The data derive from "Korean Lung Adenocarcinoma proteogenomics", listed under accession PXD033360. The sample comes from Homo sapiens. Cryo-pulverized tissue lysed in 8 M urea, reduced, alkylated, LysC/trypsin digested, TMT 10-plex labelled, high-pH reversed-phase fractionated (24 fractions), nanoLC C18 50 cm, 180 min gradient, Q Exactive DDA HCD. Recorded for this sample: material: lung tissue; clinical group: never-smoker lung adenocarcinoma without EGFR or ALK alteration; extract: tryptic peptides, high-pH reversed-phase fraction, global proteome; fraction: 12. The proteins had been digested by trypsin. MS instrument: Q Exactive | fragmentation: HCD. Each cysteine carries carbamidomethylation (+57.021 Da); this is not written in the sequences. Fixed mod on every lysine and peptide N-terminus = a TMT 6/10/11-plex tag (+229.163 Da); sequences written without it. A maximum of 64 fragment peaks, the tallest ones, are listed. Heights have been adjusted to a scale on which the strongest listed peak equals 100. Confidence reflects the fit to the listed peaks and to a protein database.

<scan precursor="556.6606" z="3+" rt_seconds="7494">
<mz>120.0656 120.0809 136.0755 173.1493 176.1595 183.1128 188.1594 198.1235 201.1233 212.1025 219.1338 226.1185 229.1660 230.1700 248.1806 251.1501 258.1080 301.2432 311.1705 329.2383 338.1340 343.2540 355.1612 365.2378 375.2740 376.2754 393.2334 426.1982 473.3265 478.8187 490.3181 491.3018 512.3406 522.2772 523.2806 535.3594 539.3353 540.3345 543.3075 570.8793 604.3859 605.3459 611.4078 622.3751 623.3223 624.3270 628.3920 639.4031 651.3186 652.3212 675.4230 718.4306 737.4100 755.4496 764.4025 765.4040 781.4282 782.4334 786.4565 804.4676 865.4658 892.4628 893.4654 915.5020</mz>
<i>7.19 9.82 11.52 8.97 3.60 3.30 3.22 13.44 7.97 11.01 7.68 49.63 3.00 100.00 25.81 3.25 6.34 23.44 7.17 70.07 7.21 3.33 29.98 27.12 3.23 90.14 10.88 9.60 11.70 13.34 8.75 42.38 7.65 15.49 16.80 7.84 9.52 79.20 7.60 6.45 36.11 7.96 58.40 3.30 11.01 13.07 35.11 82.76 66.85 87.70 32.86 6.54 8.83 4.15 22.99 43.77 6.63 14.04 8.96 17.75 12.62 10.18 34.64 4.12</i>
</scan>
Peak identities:
| m/z | ion |
|---|---|
| 376.2754 | y1 +K |
| 491.3018 | y2 +D |
| 604.3859 | y3 +L |
| 675.4230 | y4 +A |
| 804.4676 | y5 +E |
| 329.2383 | b1 +V |
| 540.3345 | b3 +PN |
| 639.4031 | b4 +V |
| 786.4565 | y5-H2O |
| 915.5020 | y6-NH3 |
| 622.3751 | b4-NH3 |
| 301.2432 | a1 |
| 512.3406 | a3 |
| 611.4078 | a4 |
| 311.1705 | int(PNV) |
| 355.1612 | int(PQE) |
| 426.1982 | int(PQEA) |
| 230.1700 | whole tag |
Peptide call: VPNVPQEALDK
Probability: 0.99
Formula: C69[13C]8H128N16[15N]2O22; Monoisotopic mass: 1666.9660 Da; Precursor error: -3.6 ppm; Explained intensity: 50%; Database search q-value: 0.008; From protein: von Willebrand factor A domain-containing protein 8 (VWA8, A3KMH1); Species: Homo sapiens